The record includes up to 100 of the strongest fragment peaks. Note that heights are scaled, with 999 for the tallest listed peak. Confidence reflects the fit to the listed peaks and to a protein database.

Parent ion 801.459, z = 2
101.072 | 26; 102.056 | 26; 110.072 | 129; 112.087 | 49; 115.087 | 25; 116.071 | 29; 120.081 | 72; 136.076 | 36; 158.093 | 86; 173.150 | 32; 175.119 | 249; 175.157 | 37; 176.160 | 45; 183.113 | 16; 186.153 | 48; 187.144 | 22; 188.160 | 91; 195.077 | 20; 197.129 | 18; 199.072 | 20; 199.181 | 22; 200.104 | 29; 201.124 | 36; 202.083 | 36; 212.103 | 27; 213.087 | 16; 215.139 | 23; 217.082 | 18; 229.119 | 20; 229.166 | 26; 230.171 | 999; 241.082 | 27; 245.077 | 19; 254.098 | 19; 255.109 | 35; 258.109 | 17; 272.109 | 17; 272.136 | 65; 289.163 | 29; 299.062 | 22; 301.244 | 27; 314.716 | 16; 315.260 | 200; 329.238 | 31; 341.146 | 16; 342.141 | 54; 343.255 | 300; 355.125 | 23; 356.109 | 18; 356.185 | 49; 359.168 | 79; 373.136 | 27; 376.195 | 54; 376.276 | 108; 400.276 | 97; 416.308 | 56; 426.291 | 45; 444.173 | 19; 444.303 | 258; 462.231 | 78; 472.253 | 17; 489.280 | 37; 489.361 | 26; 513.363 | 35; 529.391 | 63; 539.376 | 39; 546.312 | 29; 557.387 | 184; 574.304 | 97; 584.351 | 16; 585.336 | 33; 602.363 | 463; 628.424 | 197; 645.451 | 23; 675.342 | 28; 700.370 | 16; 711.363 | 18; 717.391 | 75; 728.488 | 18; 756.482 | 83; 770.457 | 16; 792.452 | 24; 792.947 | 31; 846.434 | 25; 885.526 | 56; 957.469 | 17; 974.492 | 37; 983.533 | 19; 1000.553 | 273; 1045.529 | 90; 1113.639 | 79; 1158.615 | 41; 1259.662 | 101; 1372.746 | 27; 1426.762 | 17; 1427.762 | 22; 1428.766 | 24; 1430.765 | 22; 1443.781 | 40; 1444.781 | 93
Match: (tmt)-LTLAQEDLISNR
Confidence: almost certain, 99%
Calculated monoisotopic mass: 1600.8987 Da; Matched intensity: 73%; Cleavages seen: 11 of 11; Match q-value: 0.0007; Source protein: Early endosome antigen 1 (Eea1, Q8BL66); Precursor neutral mass: 1600.903 Da; Stretches of unproven order: none
Fragment assignments: 175.119: y1; 289.163: y2; 376.195: y3; 489.280: y4; 602.363: y5; 717.391: y6; 846.434: y7; 974.492: y8; 1045.529: y9; 1158.615: y10; 1259.662: y11; 343.255: b1; 444.303: b2; 557.387: b3; 628.424: b4; 756.482: b5; 885.526: b6; 1000.553: b7; 1113.639: b8; 158.093: y1-NH3; 272.136: y2-NH3; 359.168: y3-NH3; 472.253: y4-NH3; 584.351: y5-H2O; 585.336: y5-NH3; 700.370: y6-NH3; 957.469: y8-NH3; 426.291: b2-H2O; 539.376: b3-H2O; 983.533: b7-NH3; 315.260: a1; 416.308: a2; 529.391: a3; 728.488: a5; 792.452: prec-H2O++; 792.947: prec-NH3++; 183.113: internal IS-H2O; 187.144: internal TL-CO; 197.129: internal TL-H2O; 200.104: internal AQ; 201.124: internal IS; 202.083: internal SN; 215.139: internal TL; 217.082: internal ED-CO; 229.119: internal DL; 245.077: internal ED; 258.109: internal QE; 355.125: internal QED-H2O; 373.136: internal QED; 444.173: internal AQED; 101.072: Q immonium; 102.056: E immonium; 112.087: R-NH3 immonium; 230.171: tag ion

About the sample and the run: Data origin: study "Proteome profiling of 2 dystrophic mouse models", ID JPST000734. The origin of the sample is Mus musculus. Experimental condition: strain: C57BL/6 background; material: tibialis anterior muscle; health: mixed: healthy and Duchenne muscular dystrophy models; time: 80 weeks of age; multiplexed genotypes: wild type, mdx, mdx52 (3 mice each); fraction: IEF fraction 41. The proteins had been digested by trypsin. Run on Q Exactive, fragmented with HCD.